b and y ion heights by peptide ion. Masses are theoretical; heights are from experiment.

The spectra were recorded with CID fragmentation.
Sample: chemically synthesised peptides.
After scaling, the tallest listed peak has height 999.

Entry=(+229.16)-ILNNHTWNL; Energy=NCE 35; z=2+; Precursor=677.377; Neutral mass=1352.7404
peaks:
- 1108.610;10 "b7"
- 1011.501;20 "y8"
- 922.531;190 "b6"
- 898.417;10 "y7"
- 821.483;190 "b5"
- 784.374;10 "y6"
- 684.424;50 "b4"
- 670.331;20 "y5"
- 611.830;999 "b8^2"
- 570.381;30 "b3"
- 554.809;200 "b7^2"
- 533.272;120 "y4"
- 461.769;310 "b6^2"
- 456.338;20 "b2"
- 432.224;60 "y3"
- 411.245;50 "b5^2"
- 343.254;20 "b1"
- 246.145;20 "y2"
END

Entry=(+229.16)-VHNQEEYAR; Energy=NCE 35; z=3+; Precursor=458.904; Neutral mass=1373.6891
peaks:
- 966.484;10 "b6"
- 909.406;31 "y7"
- 795.363;173 "y6"
- 708.399;20 "b4"
- 667.305;856 "y5"
- 600.796;102 "b8^2"
- 580.340;245 "b3"
- 565.277;112 "b7^2"
- 538.262;703 "y4"
- 523.736;51 "y8^2"
- 483.746;357 "b6^2"
- 466.298;785 "b2"
- 419.224;693 "b5^2"
- 409.219;489 "y3"
- 398.185;71 "y6^2"
- 354.703;999 "b4^2"
- 334.156;61 "y5^2"
- 329.239;275 "b1"
- 290.674;510 "b3^2"
- 269.635;10 "y4^2"
- 246.156;122 "y2"
- 233.652;194 "b2^2"
- 175.119;82 "y1"
END

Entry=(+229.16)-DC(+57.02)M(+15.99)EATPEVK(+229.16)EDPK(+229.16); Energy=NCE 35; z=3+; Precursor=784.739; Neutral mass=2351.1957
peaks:
- 953.391;40 "b6"
- 940.445;799 "b12^2"
- 850.977;40 "y11^2"
- 717.398;40 "y4"
- 700.414;120 "y8^2"
- 588.355;40 "y3"
- 587.366;120 "y6^2"
- 473.328;999 "y2"
- 376.276;40 "y1"
END

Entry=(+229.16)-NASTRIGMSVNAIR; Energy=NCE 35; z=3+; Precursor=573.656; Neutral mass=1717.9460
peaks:
- 960.530;120 "y9"
- 872.515;10 "b6"
- 847.445;220 "y8"
- 790.424;90 "y7"
- 772.924;629 "b13^2"
- 759.431;130 "b5"
- 716.382;999 "b12^2"
- 688.377;200 "y13^2"
- 680.864;739 "b11^2"
- 659.383;220 "y6"
- 652.859;80 "y12^2"
- 623.842;100 "b10^2"
- 609.343;70 "y11^2"
- 603.330;70 "b4"
- 558.819;260 "y10^2"
- 530.792;250 "b8^2"
- 502.282;80 "b3"
- 473.283;130 "y4"
- 465.272;40 "b7^2"
- 436.761;30 "b6^2"
- 415.250;80 "b2"
- 380.219;160 "b5^2"
- 359.240;60 "y3"
- 344.213;60 "b1"
- 288.203;30 "y2"
- 175.119;100 "y1"
END